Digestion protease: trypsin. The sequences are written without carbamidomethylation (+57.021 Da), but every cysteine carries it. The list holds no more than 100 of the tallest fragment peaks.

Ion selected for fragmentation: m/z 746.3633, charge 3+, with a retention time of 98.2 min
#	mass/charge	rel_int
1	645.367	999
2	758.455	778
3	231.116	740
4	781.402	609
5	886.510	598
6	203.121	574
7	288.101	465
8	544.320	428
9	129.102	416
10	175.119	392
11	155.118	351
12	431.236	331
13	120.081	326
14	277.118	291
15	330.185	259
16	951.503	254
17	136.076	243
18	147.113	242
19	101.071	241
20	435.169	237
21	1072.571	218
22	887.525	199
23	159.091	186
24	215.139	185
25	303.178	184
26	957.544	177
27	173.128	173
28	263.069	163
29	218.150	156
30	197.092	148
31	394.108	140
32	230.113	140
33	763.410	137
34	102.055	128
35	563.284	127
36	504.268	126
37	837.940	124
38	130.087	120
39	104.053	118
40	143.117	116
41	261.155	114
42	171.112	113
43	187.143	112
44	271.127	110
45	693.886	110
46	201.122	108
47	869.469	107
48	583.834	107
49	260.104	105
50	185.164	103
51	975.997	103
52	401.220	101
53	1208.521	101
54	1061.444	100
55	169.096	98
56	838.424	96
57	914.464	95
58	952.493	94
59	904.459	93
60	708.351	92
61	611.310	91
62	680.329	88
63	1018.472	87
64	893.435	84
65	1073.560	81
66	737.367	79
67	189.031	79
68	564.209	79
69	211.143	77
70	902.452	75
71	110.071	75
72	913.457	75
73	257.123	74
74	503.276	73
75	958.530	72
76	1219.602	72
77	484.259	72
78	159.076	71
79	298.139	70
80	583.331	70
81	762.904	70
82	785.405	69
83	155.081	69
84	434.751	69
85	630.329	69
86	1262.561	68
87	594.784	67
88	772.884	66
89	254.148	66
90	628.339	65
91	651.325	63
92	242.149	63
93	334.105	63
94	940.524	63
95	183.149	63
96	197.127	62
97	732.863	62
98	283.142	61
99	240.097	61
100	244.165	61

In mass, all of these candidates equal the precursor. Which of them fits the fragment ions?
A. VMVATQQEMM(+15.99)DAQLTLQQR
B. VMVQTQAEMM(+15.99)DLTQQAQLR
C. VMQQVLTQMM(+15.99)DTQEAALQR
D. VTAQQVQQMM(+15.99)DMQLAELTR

A, i.e. VMVATQQEMM(+15.99)DAQLTLQQR.

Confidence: 90%
Runners-up: VMVATQQEM(+15.99)MDAQLTLQQR [5%]
Matched peaks (first sequence): 175.119 (y_1), 303.178 (y_2), 431.236 (y_3), 544.320 (y_4), 645.367 (y_5), 758.455 (y_6), 886.510 (y_7), 957.544 (y_8), 1072.571 (y_9), 1219.602 (y_10), 231.116 (b_2), 330.185 (b_3), 401.220 (b_4), 630.329 (b_6), 1018.472 (b_9), 628.339 (y_5-NH3), 434.751 (y_7-H2O^2), 940.524 (y_8-NH3), 484.259 (b_5-H2O), 203.121 (a_2), 334.105 (internal M(+15.99)DA), 394.108 (internal MM(+15.99)D), 101.071 (imm Q), 102.055 (imm E), 104.053 (imm M)